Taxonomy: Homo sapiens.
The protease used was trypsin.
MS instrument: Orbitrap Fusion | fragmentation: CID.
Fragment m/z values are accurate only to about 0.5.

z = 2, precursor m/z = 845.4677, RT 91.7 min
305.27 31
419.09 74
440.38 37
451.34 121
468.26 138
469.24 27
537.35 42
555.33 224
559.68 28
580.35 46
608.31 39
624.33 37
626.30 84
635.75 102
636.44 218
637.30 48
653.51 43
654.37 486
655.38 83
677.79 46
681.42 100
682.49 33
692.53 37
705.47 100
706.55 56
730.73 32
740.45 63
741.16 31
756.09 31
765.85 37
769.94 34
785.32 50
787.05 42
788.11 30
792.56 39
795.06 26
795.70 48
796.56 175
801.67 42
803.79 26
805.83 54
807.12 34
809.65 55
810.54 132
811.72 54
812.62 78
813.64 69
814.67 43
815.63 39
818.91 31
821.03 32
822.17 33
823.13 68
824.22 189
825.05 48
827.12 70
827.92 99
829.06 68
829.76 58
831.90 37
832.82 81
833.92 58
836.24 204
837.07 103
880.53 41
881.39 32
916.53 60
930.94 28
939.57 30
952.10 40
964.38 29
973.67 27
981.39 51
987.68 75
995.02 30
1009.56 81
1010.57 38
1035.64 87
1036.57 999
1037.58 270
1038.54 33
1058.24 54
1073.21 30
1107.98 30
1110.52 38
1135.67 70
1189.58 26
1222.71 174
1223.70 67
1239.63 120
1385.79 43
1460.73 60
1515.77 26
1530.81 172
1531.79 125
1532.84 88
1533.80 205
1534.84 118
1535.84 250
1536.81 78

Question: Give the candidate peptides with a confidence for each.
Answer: [TMTpro]-YSVPEETEK[TMTpro] (very strong, 99%)

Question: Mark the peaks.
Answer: 1036.57 is y6, 654.37 is b3, 1037.58 is y6 iso1, 555.33 is b2, 636.44 is b3-H2O, 836.24 is precursor-H2O 2+, 1222.71 is y8, 468.26 is b1, 810.54 is y4, 451.34 is y1, 1239.63 is b8, 681.42 is y3, 626.30 is a3, 655.38 is b3 iso1, 1009.56 is b6, 1135.67 is y7, 1223.70 is y8 iso1, 811.72 is y4 iso1, 637.30 is b3-H2O iso1, 580.35 is y2, 537.35 is b2-H2O, 880.53 is b5, 1110.52 is b7, 1010.57 is b6 iso1, 440.38 is a1, 682.49 is y3 iso1, 939.57 is y5, 469.24 is b1 iso1

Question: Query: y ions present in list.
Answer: y1, y2, y3, y4, y5, y6, y7 and y8.

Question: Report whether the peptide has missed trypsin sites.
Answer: No missed cleavages.

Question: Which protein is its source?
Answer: Protocadherin gamma-A9 (PCDHGA9, Q9Y5G4), residues 33 to 41; number of other genes with the same peptide: 1.

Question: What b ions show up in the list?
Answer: b1, b2, b3, b5, b6, b7 and b8.